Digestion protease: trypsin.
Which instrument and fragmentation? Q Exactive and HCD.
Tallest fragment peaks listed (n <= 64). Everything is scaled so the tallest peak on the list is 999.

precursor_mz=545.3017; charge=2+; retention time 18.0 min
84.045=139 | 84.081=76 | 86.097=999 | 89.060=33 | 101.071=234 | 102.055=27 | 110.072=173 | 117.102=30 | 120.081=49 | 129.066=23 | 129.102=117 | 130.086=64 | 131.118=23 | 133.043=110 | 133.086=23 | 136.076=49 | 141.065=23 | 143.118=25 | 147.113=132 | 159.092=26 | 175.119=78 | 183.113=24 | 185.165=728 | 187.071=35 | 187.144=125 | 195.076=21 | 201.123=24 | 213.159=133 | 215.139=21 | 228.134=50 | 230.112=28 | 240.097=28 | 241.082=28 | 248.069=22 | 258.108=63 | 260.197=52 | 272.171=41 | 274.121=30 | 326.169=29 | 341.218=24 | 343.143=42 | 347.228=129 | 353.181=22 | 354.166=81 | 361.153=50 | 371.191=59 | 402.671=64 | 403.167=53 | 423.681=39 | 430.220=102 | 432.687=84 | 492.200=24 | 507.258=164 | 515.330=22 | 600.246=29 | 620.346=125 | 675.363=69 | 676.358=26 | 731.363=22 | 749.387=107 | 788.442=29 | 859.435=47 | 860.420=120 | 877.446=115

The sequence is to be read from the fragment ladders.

From precursor m/z 545.3017 and charge 2+, the neutral mass comes to 1088.589 Da.

y ladder, starting at 19.018 for water plus a proton, read from the C-terminus:
y1 147.113: +128.095 = K
y2 260.197: +113.084 = L/I
y3 347.228: +87.031 = S
y4 507.258: +160.030 = C(+57.02)
y5 620.346: +113.088 = L/I
y6 749.387: +129.041 = E
y7 877.446: +128.059 = Q
MH+ exceeds the last y ion by 212.15, corresponding to possibly L/I + V

b ions, from the N-terminus, starting at a proton (1.007):
b2 213.159: +212.152 = possibly L/I + V
b3 341.218: +128.059 = Q

So far the sequence reads (212.152 Da)QELC[Carbamidomethyl]SLK, with masses in place of the unread parts. I and L are not distinguished.

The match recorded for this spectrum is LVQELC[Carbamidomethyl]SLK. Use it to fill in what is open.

- LV: calculated 212.152, observed 212.152
The peptide's calculated mass is 1088.590 Da.

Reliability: 0.99
Fragment ions: 84.05 [imm. E-H2O]; 84.08 [imm. K-NH3]; 86.10 [imm. L/I]; 101.07 [imm. Q]; 102.06 [imm. E]; 129.10 [y1-H2O]; 130.09 [y1-NH3]; 133.04 [imm. C(cam)]; 147.11 [y1]; 183.11 [internal SL-H2O]; 185.17 [a2]; 201.12 [internal SL]; 213.16 [b2]; 228.13 [internal VQ]; 230.11 [internal QE-CO]; 240.10 [internal QE-H2O]; 248.07 [internal C[Carbamidomethyl]S]; 258.11 [internal QE]; 260.20 [y2]; 274.12 [internal LC[Carbamidomethyl]]; 341.22 [b3]; 343.14 [internal LC[Carbamidomethyl]S-H2O]; 347.23 [y3]; 353.18 [internal QEL-H2O]; 361.15 [internal LC[Carbamidomethyl]S]; 371.19 [internal QEL]; 403.17 [internal ELC[Carbamidomethyl]]; 430.22 [y7-H2O++]; 507.26 [y4]; 620.35 [y5]; 749.39 [y6]; 859.44 [y7-H2O]; 860.42 [y7-NH3]; 877.45 [y7]